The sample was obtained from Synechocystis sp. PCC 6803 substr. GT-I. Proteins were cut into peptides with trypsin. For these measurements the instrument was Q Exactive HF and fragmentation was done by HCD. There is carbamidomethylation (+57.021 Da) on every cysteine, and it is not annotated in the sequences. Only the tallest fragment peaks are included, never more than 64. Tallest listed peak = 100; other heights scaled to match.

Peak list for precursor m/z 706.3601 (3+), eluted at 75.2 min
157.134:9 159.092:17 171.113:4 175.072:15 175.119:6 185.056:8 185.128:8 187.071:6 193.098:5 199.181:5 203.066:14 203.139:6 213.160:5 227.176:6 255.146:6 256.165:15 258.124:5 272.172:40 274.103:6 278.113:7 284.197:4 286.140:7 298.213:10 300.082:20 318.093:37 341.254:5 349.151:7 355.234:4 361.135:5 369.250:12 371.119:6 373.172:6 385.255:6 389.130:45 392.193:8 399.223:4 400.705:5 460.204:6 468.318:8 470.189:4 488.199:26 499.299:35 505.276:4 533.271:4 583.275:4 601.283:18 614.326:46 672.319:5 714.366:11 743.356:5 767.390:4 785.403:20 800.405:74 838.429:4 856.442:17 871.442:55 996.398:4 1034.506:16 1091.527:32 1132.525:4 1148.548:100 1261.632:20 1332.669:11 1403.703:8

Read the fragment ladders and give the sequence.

The uncharged mass of the precursor at m/z 706.3601 (3+) is 2116.058 Da.

From the C-terminus, the y series, with water plus one proton (19.018) as its origin:
y1 175.119: +156.101 = R
y2 272.172: +97.053 = P
y3 385.255: +113.083 = L/I
y4 499.299: +114.044 = N
y5 614.326: +115.027 = D
y6 800.405: +186.079 = W
y7 871.442: +71.037 = A
y8 1034.506: +163.064 = Y
y9 1091.527: +57.021 = G
y10 1148.548: +57.021 = G
y11 1261.632: +113.084 = L/I
y12 1332.669: +71.037 = A
y13 1403.703: +71.034 = A
From the end of the y ladder to the whole peptide (MH+): 713.36 = residues not identified by this step

Start at 1.007 (a proton) and follow the b series from the N-terminus:
b2 203.066: +202.059 = a gap that could be A + M, or D + S
b3 318.093: +115.027 = D
b4 389.130: +71.037 = A
b5 488.199: +99.069 = V
b6 601.283: +113.084 = L/I
b7 714.366: +113.083 = L/I
b8 785.403: +71.037 = A
b9 856.442: +71.039 = A

That gives <gap 202.059>DAVLLAALGGYAWDNLPR; these steps do not settle the rest. L is written for L/I.

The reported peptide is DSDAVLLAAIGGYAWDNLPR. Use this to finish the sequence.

DS accounts for the 202.059 gap (calc. 202.059).
The peptide's calculated mass is 2116.059 Da.

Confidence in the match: 0.99
Assigned peaks: 1148.548: y10 | 800.405: y6 | 871.442: y7 | 614.326: y5 | 389.130: b4 | 272.172: y2 | 318.093: b3 | 499.299: y4 | 1091.527: y9 | 488.199: b5 | 785.403: b8 | 1261.632: y11 | 300.082: b3-H2O | 601.283: b6 | 856.442: b9 | 159.092: imm(W) | 1034.506: y8 | 256.165: int(LAA) | 175.072: a2 | 203.066: b2 | 369.250: int(LLAA) | 714.366: b7 | 1332.669: y12 | 298.213: int(LLA) | 157.134: int(LA-CO) | 1403.703: y13 | 185.056: b2-H2O | 185.128: int(LA) | 392.193: y6-NH3++ | 278.113: int(GGY) | 286.140: int(DAV) | 349.151: int(GGYA) | 385.255: y3 | 255.146: y2-NH3 | 187.071: int(DA) | 175.119: y1 | 460.204: a5 | 371.119: b4-H2O | 373.172: int(SDAV) | 274.103: int(SDA) | 227.176: int(LL) | 213.160: int(VL) | 400.705: y6++ | 361.135: a4 | 258.124: int(AW) | 199.181: int(LL-CO) | 470.189: b5-H2O | 399.223: int(DAVL) | 838.429: b9-H2O | 583.275: b6-H2O | 284.197: int(AVL) | 171.113: int(AV) | 767.390: b8-H2O